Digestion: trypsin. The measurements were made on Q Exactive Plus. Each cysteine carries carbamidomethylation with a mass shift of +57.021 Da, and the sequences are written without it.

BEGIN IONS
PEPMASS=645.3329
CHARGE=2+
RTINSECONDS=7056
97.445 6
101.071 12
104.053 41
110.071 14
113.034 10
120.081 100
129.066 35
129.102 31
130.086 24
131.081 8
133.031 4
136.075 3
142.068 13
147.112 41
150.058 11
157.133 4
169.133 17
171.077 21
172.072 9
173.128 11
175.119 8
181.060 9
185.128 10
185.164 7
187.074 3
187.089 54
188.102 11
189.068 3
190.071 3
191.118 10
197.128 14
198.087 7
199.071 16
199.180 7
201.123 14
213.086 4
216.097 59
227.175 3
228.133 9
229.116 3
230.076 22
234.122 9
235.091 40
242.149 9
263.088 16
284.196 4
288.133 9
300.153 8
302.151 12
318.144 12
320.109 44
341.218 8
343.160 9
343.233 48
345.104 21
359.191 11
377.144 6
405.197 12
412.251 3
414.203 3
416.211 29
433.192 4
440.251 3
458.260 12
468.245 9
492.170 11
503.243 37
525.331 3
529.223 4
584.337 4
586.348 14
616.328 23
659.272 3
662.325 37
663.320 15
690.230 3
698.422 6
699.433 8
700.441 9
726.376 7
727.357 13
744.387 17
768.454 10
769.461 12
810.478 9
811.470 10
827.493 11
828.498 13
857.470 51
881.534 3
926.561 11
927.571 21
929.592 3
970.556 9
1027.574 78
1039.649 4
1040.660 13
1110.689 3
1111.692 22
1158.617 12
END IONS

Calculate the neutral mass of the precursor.
Using (m/z − 1.00728) × 2, the mass is 1288.651 Da.

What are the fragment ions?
[(147.11, "y1"), (359.19, "y3"), (416.21, "y4"), (503.24, "y5"), (616.33, "y6"), (744.39, "y7"), (857.47, "y8"), (970.56, "y9"), (1027.57, "y10"), (1158.62, "y11"), (263.09, "b2"), (320.11, "b3"), (433.19, "b4"), (129.10, "y1-H2O"), (130.09, "y1-NH3"), (300.15, "y6-NH3++"), (726.38, "y7-H2O"), (727.36, "y7-NH3"), (235.09, "a2"), (405.20, "a4"), (284.20, "int GLL"), (302.15, "int MGL"), (412.25, "int GLLQ"), (101.07, "Q immonium"), (104.05, "M immonium")]

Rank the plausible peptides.
1. MMGLLQLSGPDK | confident

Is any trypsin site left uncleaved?
Zero missed sites.

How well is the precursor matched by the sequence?
The calculated m/z comes out at 645.3332, for an error of -0.5 ppm.

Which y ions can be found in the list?
y1, y3, y4, y5, y6, y7, y8, y9, y10 and y11.